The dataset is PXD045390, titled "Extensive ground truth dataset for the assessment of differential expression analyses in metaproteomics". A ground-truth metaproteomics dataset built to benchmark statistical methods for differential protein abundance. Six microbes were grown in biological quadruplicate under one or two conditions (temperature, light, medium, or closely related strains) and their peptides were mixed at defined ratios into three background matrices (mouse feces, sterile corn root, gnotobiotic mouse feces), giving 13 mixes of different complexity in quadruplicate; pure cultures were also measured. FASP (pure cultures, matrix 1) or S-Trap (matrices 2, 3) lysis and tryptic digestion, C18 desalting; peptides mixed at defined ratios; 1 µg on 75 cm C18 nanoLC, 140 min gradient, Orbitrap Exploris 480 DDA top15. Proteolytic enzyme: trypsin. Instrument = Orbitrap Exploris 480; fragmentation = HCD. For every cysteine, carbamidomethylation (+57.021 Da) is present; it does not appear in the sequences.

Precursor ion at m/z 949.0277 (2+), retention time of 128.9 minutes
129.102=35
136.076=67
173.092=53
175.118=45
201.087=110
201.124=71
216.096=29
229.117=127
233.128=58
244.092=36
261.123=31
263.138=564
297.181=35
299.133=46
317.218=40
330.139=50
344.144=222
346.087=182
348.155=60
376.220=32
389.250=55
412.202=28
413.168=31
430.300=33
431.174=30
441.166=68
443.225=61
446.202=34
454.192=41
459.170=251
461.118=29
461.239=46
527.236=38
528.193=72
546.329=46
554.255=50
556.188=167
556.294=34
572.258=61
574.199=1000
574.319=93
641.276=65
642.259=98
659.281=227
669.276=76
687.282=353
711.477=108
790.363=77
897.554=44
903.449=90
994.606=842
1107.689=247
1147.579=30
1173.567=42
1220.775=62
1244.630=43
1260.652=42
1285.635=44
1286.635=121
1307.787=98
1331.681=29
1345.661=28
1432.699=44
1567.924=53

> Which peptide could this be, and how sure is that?
* AEEPYSLLPWPLALGLK, probability 99%

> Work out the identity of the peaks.
y1-H2O 129.102; imm Y 136.076; a2 173.092; b2 201.087; y3 317.218; int. PYS 348.155; y4 430.300; int. PYSL 461.239; int. PYSLL 574.319; y7 711.477; b7 790.363; y8 897.554; b8 903.449; y9 994.606; y10 1107.689; y11 1220.775; y14 1567.924
Looks chimeric with: SQTFSTAEDNQQAVTIR, 2+, precursor 948.46. Ions: y1 175.118; b2 216.096; y3 389.250; y11 1244.630; y12 1345.661; y13 1432.699